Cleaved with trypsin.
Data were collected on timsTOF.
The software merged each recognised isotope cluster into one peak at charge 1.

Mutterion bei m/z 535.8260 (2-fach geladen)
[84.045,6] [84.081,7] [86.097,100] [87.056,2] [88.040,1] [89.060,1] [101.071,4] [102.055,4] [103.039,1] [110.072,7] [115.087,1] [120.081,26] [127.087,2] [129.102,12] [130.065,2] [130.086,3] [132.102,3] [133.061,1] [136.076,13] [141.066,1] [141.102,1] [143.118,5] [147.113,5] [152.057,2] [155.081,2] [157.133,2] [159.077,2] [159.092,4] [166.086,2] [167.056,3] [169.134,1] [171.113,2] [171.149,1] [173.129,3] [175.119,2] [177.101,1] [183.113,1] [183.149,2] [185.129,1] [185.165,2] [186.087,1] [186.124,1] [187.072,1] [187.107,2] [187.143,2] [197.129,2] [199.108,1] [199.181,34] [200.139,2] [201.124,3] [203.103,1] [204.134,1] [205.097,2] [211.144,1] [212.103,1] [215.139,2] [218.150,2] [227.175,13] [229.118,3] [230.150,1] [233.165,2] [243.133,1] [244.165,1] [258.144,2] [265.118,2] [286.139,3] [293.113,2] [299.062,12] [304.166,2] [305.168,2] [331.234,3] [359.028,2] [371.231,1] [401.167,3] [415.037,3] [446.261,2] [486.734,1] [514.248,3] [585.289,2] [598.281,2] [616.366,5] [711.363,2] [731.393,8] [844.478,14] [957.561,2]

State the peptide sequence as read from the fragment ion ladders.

Given a precursor m/z of 535.8260 and a charge of 2+, the neutral mass equals 1069.637 Da.

Take water plus a proton (19.018) as the start and read the y series from the C-terminus:
y1 147.113: +128.095 = K
y2 218.150: +71.037 = A
y3 331.234: +113.084 = L/I
y4 446.261: +115.027 = D
y6 616.366: +170.105 = a gap that may be A + V, or G + L/I (this step gives no order)
y7 731.393: +115.027 = D
y8 844.478: +113.085 = L/I
y9 957.561: +113.083 = L/I
Final y -> MH+: 113.08 = L/I

Combined: LLLD{170.105}DLAK. These steps give only the mass of each gap. Leu and Ile weigh the same, so both are written L.

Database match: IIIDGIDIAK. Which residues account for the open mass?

170.105: GI, 170.106 by calculation
The peptide's calculated mass is 1069.638 Da.

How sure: 99%
Ions assigned:
Imm-K-NH3: 84.08
Imm-L/I: 86.10
Imm-D: 88.04
y1-H2O: 129.10
y1-NH3: 130.09
internal-GI-CO: 143.12
y1: 147.11
internal-IA-CO: 157.13
internal-GI: 171.11
internal-IA: 185.13
a2: 199.18
y2-H2O: 200.14
y2-NH3: 201.12
y2: 218.15
b2: 227.18
internal-ID: 229.12
internal-IDG: 286.14
y3: 331.23
internal-DGID: 401.17
y4: 446.26
y6: 616.37
y7: 731.39
y8: 844.48
y9: 957.56